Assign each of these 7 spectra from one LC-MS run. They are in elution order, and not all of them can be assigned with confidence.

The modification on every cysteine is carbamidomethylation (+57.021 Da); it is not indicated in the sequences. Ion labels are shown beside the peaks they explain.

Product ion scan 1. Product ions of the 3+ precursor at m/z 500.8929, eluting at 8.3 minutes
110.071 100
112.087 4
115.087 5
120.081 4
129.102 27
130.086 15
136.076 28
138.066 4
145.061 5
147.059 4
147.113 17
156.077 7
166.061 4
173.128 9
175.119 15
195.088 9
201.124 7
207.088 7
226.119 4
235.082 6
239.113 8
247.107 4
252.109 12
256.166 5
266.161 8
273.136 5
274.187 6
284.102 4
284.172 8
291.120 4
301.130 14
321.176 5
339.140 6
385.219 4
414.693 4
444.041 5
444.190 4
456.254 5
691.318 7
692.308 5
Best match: no peptide assigned

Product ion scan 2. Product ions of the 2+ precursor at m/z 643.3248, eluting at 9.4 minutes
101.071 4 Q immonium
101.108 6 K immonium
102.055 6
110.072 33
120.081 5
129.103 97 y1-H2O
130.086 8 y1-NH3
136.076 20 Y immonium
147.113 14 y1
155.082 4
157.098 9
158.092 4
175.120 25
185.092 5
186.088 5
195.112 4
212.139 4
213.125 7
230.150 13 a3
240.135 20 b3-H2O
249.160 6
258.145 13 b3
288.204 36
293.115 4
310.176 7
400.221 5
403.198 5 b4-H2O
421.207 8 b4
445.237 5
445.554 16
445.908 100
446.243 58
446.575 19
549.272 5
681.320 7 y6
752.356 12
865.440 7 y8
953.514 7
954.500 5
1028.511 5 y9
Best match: VTGYAIYADGQK - 75%

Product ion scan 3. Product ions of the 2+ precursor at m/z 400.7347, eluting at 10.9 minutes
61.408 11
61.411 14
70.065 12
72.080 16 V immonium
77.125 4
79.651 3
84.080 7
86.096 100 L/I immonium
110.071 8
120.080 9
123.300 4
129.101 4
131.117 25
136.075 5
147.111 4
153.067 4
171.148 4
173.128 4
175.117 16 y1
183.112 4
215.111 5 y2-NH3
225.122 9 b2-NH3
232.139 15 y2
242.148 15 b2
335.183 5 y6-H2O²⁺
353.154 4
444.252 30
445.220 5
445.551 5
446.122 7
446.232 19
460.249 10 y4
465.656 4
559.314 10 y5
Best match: LQVVEGR - 60%

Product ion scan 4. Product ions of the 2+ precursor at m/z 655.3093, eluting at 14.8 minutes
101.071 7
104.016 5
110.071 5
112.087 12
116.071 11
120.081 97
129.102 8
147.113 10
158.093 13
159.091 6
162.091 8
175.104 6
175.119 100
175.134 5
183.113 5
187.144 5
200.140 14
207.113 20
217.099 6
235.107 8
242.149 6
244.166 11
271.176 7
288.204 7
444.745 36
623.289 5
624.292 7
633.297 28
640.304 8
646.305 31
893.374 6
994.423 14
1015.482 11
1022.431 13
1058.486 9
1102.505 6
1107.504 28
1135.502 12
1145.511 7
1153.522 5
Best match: unknown

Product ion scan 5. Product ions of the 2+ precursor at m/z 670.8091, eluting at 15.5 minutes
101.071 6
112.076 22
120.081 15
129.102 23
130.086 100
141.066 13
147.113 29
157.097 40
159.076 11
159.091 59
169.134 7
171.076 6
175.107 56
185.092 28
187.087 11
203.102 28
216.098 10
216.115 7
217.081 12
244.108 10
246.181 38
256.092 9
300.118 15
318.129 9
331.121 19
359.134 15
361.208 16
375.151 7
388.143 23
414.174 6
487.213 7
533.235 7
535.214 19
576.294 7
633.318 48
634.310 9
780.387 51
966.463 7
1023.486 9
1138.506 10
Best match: unknown

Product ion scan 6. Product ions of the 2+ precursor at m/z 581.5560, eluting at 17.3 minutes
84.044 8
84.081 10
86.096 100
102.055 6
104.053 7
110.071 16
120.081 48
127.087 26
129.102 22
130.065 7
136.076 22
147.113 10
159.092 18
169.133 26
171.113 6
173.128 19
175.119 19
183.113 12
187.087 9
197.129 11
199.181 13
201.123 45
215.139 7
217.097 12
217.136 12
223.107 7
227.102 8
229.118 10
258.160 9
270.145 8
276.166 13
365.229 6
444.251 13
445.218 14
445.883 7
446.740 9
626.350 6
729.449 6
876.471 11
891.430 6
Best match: none found

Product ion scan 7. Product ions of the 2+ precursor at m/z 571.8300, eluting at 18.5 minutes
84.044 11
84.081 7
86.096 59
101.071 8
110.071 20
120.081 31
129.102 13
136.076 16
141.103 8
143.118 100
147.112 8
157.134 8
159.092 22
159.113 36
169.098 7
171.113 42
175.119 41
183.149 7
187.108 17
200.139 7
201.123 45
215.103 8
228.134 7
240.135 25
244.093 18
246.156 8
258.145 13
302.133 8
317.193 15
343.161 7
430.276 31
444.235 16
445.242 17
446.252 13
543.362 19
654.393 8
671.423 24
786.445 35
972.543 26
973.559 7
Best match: no confident match

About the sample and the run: Protease: trypsin. Run on Q Exactive, fragmented with HCD.